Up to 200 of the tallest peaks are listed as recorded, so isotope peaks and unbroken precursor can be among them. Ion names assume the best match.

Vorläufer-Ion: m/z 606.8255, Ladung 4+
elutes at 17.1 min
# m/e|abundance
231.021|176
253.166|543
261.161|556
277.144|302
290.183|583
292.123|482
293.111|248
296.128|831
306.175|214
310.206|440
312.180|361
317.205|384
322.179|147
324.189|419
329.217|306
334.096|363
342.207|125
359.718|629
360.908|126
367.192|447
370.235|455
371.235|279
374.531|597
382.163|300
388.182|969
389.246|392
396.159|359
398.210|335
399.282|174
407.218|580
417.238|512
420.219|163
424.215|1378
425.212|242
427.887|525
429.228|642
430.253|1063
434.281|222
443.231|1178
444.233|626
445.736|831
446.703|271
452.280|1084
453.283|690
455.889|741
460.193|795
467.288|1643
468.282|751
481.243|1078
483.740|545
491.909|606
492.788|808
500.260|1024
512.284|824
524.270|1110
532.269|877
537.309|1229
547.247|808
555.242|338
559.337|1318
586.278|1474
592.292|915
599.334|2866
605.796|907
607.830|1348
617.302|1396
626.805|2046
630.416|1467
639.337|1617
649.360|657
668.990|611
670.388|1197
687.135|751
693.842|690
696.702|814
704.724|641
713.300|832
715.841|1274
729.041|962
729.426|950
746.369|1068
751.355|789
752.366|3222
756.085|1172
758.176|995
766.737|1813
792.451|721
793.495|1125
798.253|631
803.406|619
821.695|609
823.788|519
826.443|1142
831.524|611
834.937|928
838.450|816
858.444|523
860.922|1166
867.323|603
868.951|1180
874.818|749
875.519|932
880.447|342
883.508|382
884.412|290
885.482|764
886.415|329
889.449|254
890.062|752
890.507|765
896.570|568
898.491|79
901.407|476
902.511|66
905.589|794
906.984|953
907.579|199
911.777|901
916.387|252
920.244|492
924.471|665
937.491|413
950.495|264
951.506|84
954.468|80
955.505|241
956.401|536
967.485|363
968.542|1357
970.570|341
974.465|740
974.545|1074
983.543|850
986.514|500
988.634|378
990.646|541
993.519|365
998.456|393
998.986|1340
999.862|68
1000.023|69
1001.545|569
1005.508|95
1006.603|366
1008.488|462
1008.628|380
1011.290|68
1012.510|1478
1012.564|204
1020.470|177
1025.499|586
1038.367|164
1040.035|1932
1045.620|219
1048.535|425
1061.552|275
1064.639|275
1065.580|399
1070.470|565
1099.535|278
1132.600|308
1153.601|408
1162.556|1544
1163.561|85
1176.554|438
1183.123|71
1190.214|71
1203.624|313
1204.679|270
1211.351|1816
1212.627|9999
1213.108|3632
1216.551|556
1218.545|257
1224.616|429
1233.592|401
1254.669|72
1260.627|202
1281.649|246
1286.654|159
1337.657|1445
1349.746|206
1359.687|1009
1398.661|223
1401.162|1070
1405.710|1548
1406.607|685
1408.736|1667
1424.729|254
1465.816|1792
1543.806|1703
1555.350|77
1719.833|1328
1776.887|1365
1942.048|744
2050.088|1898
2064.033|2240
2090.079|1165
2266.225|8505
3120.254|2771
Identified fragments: y3 +KLG at 317.21, y8 at 905.59, y9 +T at 1006.60, y16²⁺ at 834.94, y21 at 2266.23, y21³⁺ at 756.09, b3 +SAH at 296.13, b4 +K at 424.22, b5 +G at 481.24, b8²⁺ +FKG at 407.22, b10²⁺ +AY at 524.27, b11 +D at 1162.56, b11³⁺ at 388.18, b12 +A at 1233.59, b12²⁺ at 617.30, b17 at 1719.83, b18²⁺ +K at 924.47, y9-H2O at 988.63, y10-H2O at 1045.62, y16-NH3²⁺ at 826.44, y17-NH3²⁺ at 890.51, b8-H2O²⁺ at 398.21, b12-NH3 at 1216.55, b15-H2O²⁺ at 751.36, b20-H2O at 2090.08, internal-GAY at 292.12, internal-LSK at 329.22, internal-KIF at 389.25, internal-KGAY at 420.22, b4 iso1 at 425.21, b11 iso1 at 1163.56
Best match: SAHKGFKGAYDAQGTLSKIFKLG (99%)
Molecular formula: C111H174N30O31 | Calculated monoisotopic mass: 2423.2961 Da | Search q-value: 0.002 | Taxon: Rattus norvegicus | Observed mass: 2423.273 Da | Residues whose order the peaks leave open: S1-A2, F6-K7, A9-Y10, Q13-G14, L16-S17, I19-F20, K21-G23

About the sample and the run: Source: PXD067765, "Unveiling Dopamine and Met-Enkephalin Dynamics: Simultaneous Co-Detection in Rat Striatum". Organism: Rattus norvegicus. Recorded for this sample: material: striatal slice releasate; extract: C18 microbead capture. The workflow contained no protease digestion step. Acquired on timsTOF Pro 2.